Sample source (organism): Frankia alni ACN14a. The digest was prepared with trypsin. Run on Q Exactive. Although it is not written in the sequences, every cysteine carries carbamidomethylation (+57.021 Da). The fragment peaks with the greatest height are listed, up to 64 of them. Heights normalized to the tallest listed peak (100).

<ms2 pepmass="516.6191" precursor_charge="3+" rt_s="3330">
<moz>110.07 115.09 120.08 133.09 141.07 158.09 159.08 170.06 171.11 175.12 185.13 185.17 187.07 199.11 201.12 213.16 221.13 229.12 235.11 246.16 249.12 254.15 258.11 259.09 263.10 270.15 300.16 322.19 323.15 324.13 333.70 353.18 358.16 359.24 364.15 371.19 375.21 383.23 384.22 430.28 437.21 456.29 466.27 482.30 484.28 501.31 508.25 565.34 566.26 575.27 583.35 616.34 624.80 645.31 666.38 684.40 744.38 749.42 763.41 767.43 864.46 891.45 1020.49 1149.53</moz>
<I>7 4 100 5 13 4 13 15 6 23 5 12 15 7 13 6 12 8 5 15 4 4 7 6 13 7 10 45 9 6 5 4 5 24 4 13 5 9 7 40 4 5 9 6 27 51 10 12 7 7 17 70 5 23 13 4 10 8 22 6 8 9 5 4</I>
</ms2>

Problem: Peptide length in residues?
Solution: The peptide has 15 residues.

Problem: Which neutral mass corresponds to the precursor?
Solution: The expression (m/z − 1.00728) × 3 evaluates to 1546.835 Da.

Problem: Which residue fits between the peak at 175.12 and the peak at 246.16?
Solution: The interval measures 71.04 and matches alanine (A), residue mass 71.04.

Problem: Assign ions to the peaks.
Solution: 175.12 = y1 +R, 246.16 = y2 +A, 359.24 = y3 +L, 430.28 = y4 +A, 501.31 = y5 +A, 616.34 = y6 +D, 763.41 = y7 +F, 864.46 = y8 +T, 199.11 = b2 +TP, 300.16 = b3 +T, 371.19 = b4 +A, 484.28 = b5 +L, 583.35 = b6 +V, 684.40 = b7 +T, 158.09 = y1-NH3, 466.27 = b5-H2O, 565.34 = b6-H2O, 666.38 = b7-H2O, 767.43 = b8-H2O, 171.11 = a2, 159.08 = int DA-CO, 185.13 = int AL, 185.17 = int LV-CO, 187.07 = int DA, 201.12 = int VT, 213.16 = int LV, 221.13 = int TF-CO, 235.11 = int FD-CO, 249.12 = int TF, 258.11 = int DAA, 263.10 = int FD, 270.15 = int PTA, 364.15 = int TFD, 383.23 = int PTAL, 120.08 = Imm-F

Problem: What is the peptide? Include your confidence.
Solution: TPTALVTTFDAALAR (prob. 99%)

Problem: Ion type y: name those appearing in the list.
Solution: y1, y2, y3, y4, y5, y6, y7 and y8.

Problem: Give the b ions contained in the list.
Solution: b2, b3, b4, b5, b6 and b7.

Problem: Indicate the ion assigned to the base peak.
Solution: The ion Imm-F gives the peak at m/z 120.08; it corresponds to the immonium ion of phenylalanine.

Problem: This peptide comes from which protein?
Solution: Peptide deformylase (def, Q0RM09), residues 14 to 28.